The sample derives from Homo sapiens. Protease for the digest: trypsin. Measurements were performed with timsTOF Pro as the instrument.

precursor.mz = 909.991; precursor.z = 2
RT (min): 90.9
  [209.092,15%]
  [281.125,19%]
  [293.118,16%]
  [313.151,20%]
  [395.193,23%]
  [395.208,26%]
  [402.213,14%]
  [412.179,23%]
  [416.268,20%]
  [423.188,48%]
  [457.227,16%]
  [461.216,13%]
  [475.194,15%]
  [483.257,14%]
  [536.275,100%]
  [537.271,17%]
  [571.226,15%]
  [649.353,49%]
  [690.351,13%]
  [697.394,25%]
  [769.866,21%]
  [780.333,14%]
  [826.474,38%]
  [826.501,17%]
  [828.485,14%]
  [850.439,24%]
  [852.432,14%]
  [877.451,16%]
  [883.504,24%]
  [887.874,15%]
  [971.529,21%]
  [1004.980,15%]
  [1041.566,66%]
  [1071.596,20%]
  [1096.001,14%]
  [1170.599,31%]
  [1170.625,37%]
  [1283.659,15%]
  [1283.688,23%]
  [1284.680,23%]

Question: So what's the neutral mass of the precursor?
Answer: The m/z less the proton mass (1.00728), all multiplied by 2, is 1817.967 Da.

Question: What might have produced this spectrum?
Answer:
  [Gln->pyro-Glu]-QPDVILEASGPEAIQIR: almost certain, 99%

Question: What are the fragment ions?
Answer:
416.268 y3 +QIR
826.474 y7
883.504 y8 +G
1041.566 y10 +AS
1170.599 y11 +E
1283.688 y12 +L
209.092 b2 +[Gln->pyro-Glu]-QP
423.188 b4 +DV
536.275 b5 +I
649.353 b6 +L
395.193 a4
313.151 int. ASGP

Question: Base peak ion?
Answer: That's b5 at m/z 536.275, in other words the first 5 residues (QPDVI), charge 1+.